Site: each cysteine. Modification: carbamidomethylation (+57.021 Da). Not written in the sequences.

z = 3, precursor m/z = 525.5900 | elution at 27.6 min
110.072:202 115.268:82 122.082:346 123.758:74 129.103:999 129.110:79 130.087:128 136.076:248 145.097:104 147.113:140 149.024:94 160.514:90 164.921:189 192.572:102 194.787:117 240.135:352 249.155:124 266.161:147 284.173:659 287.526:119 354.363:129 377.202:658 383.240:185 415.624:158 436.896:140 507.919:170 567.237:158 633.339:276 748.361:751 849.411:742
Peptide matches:
1. EKGPQNATDSYVHK selected as M+1 (tentative, 40%)
2. EKGPQ(deam)NATDSYVHK (doubtful, 25%)
3. EKGPQN(deam)ATDSYVHK (doubtful, 25%)
Source protein: Pleiotropic regulator 1 (PLRG1, O43660)
Position in protein: 67-80
Species: Homo sapiens
Annotated peaks, assuming the first:
y1-H2O	129.103
y6	748.361
y7	849.411
y2	284.173
b2-H2O	240.135
y5	633.339
imm. Y	136.076
imm. H	110.072
y3	383.240
y2-H2O	266.161
y1	147.113
y1-NH3	130.087

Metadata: The sample material stems from Homo sapiens. Cleavage enzyme: trypsin. Fragmentation was done with HCD.